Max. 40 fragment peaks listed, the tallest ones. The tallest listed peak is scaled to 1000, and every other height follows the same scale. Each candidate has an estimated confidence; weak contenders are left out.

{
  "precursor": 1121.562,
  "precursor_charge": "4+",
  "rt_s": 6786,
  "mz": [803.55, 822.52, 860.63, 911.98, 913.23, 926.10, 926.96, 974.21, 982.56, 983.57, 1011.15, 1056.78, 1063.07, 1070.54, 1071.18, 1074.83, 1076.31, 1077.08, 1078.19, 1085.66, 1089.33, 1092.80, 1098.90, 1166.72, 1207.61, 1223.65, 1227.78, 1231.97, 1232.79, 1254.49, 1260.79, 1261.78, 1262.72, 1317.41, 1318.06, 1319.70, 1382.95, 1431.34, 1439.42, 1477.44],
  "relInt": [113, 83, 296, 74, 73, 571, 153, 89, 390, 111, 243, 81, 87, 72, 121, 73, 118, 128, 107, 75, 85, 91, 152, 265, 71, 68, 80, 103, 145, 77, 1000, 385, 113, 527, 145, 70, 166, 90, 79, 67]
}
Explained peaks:
mz,ion
1231.97,y19++
1260.79,y20++
1317.41,y21++
1382.95,y22++
822.52,b5
803.55,b12++
860.63,b13++
926.10,b14++
982.56,b15++
1011.15,b16++
1076.31,b17++
1166.72,y18++ or b19-H2O++
Putative peptide: (tmt)-HLIQTPSGC(nem)GEQNMIGMTPTVIAVHYLDSTDQWEK(tmt)
Confidence: 0.90
Mods: a TMT 6/10/11-plex tag on the N-terminus, N-ethylmaleimide on C9 and a TMT 6/10/11-plex tag on K35; Molecular formula: C191[13C]8H310N48[15N]2O61S3; Monoisotopic mass: 4482.2064 Da; Share of listed intensity explained: 57%; Bonds covered: 7 of 34; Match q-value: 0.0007; Protein's organism: Bos taurus; Observed mass: 4482.219 Da; Stretches of unproven order: H1-T5, P6-Q12, T18-K35

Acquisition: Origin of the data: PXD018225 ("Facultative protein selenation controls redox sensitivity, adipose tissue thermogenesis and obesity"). The material is from Mus musculus. Peptides were generated by digestion with trypsin. The instrument in this experiment was LTQ Orbitrap Velos; ions were fragmented by CID. Low-resolution MS/MS; allow 0.5 m/z on fragment masses.